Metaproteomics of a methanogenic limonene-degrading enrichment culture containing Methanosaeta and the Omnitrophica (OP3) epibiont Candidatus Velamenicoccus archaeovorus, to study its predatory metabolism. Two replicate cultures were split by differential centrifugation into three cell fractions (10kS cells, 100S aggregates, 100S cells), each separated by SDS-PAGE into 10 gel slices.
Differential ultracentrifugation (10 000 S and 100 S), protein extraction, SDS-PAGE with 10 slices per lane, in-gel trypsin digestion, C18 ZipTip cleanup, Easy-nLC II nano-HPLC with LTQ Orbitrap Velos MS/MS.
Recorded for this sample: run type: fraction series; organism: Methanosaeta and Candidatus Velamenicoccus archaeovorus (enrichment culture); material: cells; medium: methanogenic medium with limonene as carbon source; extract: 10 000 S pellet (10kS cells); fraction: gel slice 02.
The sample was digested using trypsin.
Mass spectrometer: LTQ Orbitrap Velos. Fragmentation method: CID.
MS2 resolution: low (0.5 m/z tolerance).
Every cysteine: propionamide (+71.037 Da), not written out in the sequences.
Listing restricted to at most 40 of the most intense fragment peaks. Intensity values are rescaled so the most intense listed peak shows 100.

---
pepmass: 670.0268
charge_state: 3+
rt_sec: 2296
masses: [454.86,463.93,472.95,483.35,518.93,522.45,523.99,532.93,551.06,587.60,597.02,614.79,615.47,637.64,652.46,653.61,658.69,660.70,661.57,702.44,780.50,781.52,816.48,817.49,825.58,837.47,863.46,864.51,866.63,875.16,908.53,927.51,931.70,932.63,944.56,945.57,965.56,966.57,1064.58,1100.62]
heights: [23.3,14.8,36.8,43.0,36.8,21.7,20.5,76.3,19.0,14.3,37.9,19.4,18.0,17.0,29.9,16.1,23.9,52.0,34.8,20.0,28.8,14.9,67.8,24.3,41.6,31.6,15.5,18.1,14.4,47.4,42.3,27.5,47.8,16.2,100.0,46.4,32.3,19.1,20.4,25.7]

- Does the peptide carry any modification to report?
  No, none to report.

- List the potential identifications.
  VTHITEVQGVQNDEVVLK - 99%

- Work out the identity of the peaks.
  y6 at 702.44, y7 +N at 816.48, y8 +Q at 944.56, y8++ at 472.95, y9++ +V at 522.45, y10 +G at 1100.62, y10++ at 551.06, y11++ +Q at 614.79, b7 at 780.50, b8 +Q at 908.53, b8++ at 454.86, b9 +G at 965.56, b9++ at 483.35, b10 +V at 1064.58, b10++ at 532.93, b11++ +Q at 597.02, b15++ at 825.58, b16++ +V at 875.16, b17++ +L at 931.70, y8-NH3 at 927.51, b10-H2O++ at 523.99, b7 M+1 at 781.52, y7 M+1 at 817.49, y8 M+1 at 945.57, b9 M+1 at 966.57